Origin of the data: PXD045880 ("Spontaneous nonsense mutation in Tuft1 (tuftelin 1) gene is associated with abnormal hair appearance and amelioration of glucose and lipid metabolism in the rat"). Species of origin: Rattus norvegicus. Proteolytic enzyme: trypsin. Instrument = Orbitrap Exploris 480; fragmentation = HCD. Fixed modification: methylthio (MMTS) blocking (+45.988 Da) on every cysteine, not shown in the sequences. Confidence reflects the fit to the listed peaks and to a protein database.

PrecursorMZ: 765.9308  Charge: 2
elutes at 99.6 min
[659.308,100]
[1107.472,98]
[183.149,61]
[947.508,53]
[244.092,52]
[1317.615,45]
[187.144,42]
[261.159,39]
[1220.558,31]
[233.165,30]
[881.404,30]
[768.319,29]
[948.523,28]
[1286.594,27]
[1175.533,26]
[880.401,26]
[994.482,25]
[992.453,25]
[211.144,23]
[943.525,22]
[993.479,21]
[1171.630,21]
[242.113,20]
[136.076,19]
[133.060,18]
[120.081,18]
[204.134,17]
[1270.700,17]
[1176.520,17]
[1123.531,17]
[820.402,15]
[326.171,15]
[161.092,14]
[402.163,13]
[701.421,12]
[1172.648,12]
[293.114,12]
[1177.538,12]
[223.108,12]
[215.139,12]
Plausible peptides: {"LFVDINQGLEVVGK": 0.90}
Calculated mass: 1529.8453 Da | Share of listed intensity explained: 16% | Organism: Rattus norvegicus
Peak assignments: 120.081 F immonium | 204.134 y2 | 233.165 a2 | 261.159 b2 | 701.421 y7 | 943.525 y9 | 1171.630 y11 | 1270.700 y12